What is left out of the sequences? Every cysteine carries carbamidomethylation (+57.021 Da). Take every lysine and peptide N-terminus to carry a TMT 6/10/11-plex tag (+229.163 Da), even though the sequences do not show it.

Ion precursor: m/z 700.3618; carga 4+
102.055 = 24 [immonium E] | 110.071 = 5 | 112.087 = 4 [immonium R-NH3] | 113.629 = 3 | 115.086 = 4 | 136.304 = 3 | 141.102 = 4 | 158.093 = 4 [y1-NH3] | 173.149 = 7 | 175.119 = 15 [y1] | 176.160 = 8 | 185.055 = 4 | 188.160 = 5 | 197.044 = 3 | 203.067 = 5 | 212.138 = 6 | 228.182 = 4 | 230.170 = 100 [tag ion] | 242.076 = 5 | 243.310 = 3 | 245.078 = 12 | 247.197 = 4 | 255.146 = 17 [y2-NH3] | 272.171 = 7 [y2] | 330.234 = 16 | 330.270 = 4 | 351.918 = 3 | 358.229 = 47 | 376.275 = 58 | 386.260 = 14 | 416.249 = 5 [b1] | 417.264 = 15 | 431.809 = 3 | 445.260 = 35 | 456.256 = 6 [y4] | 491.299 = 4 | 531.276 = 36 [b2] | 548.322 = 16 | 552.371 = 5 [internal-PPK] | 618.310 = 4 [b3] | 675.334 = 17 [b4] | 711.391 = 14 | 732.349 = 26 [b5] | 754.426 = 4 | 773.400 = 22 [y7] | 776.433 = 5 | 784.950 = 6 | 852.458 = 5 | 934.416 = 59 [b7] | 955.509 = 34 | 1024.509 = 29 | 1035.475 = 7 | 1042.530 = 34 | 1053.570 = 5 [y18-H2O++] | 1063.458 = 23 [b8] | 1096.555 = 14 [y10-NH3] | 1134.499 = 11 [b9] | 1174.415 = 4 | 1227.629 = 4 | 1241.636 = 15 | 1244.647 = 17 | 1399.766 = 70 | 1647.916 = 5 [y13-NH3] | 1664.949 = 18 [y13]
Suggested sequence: WDSGGSDEAPPKPSRPGYPSPR, very strong, 99%
Mods: only the fixed ones | Molecular formula: C118[13C]8H190N32[15N]2O38 | Monoisotopic mass: 2797.4189 Da | Matched intensity: 44% | Bonds covered: 12 of 21 | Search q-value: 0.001 | From protein: Focal adhesion kinase 1 (PTK2, Q05397) | Location: 703-724 | Neutral mass: 2797.418 Da

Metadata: The sample analysed here came from Homo sapiens. Recorded for this sample: material: lysate mix of HEK293, K-562, HepG2 cells and placenta; method: kinobeads pull-down, TMT labelled. The proteins were cleaved with trypsin.